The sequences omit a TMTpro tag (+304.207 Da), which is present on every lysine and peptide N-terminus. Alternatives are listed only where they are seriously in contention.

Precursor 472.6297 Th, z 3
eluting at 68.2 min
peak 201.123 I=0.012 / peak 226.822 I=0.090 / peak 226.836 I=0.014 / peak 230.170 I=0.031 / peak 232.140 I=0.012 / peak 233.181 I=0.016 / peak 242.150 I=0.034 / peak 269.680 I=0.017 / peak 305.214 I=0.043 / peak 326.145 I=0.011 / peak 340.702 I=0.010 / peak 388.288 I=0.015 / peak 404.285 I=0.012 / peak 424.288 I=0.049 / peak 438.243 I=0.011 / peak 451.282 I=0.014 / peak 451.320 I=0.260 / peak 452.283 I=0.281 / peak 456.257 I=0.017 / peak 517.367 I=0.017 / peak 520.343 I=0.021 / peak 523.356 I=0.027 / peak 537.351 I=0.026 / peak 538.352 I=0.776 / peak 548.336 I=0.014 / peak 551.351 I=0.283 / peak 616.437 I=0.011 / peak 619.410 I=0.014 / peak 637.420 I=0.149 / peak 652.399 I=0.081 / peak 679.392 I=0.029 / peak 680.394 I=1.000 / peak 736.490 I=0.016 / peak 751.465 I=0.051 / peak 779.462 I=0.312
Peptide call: FVEVVSK
Confidence in the match: firm
Mods: only the fixed ones
Elemental formula: C54[13C]14H112N10[15N]4O17
Matched intensity: 89%
Bond coverage: 6 of 6
From protein: oxoglutarate dehydrogenase (succinyl-transferring) (sucA, Q6MJP2)
Stretches of unproven order: none
Identified fragments:
peak 201.123 I=0.012 = none / peak 226.822 I=0.090 = none / peak 226.836 I=0.014 = none / peak 230.170 I=0.031 = none / peak 232.140 I=0.012 = none / peak 233.181 I=0.016 = none / peak 242.150 I=0.034 = none / peak 269.680 I=0.017 = y2++ / peak 305.214 I=0.043 = intact tag / peak 326.145 I=0.011 = none / peak 340.702 I=0.010 = none / peak 388.288 I=0.015 = none / peak 404.285 I=0.012 = none / peak 424.288 I=0.049 = a1 / peak 438.243 I=0.011 = none / peak 451.282 I=0.014 = none / peak 451.320 I=0.260 = y1 / peak 452.283 I=0.281 = b1 / peak 456.257 I=0.017 = none / peak 517.367 I=0.017 = none / peak 520.343 I=0.021 = y2-H2O / peak 523.356 I=0.027 = a2 / peak 537.351 I=0.026 = none / peak 538.352 I=0.776 = y2 / peak 548.336 I=0.014 = none / peak 551.351 I=0.283 = b2 / peak 616.437 I=0.011 = none / peak 619.410 I=0.014 = y3-H2O / peak 637.420 I=0.149 = y3 / peak 652.399 I=0.081 = a3 / peak 679.392 I=0.029 = none / peak 680.394 I=1.000 = b3 / peak 736.490 I=0.016 = y4 / peak 751.465 I=0.051 = a4 / peak 779.462 I=0.312 = b4

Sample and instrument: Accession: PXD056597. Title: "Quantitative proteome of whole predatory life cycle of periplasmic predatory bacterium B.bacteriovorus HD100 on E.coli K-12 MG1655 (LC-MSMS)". The biological material was derived from Bdellovibrio bacteriovorus HD100. Sample details: strain: HD100 and K-12 MG1655; material: cell pellet; genotype: wild type; medium: Ca/HEPES buffer. Proteins were cut into peptides with trypsin. MS/MS acquired on Orbitrap Fusion Lumos.